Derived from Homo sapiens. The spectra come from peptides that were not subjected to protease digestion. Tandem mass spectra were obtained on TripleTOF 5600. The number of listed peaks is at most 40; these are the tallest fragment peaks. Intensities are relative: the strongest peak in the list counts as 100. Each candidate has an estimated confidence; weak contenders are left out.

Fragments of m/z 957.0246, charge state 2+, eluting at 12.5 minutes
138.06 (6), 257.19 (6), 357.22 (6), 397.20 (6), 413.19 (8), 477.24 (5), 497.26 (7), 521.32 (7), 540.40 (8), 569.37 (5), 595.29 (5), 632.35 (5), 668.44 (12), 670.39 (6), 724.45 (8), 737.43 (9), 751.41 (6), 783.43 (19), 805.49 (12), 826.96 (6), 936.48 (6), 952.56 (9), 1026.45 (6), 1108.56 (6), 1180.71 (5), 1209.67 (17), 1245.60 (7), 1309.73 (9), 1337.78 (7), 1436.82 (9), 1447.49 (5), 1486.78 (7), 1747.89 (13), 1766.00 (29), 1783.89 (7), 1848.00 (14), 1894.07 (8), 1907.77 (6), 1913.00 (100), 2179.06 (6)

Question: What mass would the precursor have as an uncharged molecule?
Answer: It comes to 1912.035 Da, via (m/z − 1.00728) × 2.

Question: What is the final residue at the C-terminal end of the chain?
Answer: E (glutamate).

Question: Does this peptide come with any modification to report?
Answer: No, nothing to report.

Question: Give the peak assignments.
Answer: b2 (257.19), int QHF (413.19), b5 (540.40), b6 (668.44), b13++ (783.43), b7 (805.49), b14++ (826.96), b8 (952.56), y9 (1108.56), b10 (1209.67), y10 (1245.60), b11 (1337.78), b12 (1436.82), y12 (1486.78), b15 (1766.00)

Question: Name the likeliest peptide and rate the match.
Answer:
#1 KKAVIQHFQEKVESLE [secure, 99%]

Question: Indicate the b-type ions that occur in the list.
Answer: b2, b5, b6, b7, b8, b10, b11, b12, b13, b14 and b15.

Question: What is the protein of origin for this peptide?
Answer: Amyloid-beta precursor protein (APP, P05067), residues 428 to 443.

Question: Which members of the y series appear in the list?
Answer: y9, y10 and y12.